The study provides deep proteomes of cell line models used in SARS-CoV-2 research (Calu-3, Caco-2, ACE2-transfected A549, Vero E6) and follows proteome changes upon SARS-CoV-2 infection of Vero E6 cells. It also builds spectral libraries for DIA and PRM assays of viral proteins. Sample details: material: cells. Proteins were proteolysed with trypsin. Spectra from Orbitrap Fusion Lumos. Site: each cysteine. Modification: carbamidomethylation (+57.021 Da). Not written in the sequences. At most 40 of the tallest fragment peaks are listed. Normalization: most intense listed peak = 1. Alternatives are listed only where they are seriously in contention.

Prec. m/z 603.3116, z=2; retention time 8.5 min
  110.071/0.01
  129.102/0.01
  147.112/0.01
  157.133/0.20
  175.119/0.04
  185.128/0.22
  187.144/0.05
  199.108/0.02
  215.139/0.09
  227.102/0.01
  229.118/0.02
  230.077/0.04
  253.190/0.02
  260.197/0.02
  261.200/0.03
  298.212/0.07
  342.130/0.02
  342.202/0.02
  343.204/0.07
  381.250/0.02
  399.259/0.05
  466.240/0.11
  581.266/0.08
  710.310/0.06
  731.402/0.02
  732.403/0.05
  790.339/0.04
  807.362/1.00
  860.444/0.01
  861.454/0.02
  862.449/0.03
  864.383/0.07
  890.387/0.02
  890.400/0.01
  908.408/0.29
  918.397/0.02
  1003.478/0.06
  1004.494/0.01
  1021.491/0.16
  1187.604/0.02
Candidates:
  ALLTPEDYQR 0.99
Mods: none
Molecular formula: C53H84N14O18
Mass error: -0.1 ppm
Order taken from the database: A1-L2, Y8-Q9
Ion assignments:
y1+	175.119
y3+	466.240
y4+	581.266
y5+	710.310
y6+	807.362
y7+	908.408
y8+	1021.491
b2+	185.128
b3+	298.212
b4+	399.259
y6-NH3+	790.339
y7-H2O+	890.400
y8-H2O+	1003.478
b4-H2O+	381.250
a2+	157.133
int. LT-CO	187.144
int. TP	199.108
int. LT	215.139
int. PE	227.102
int. PED	342.130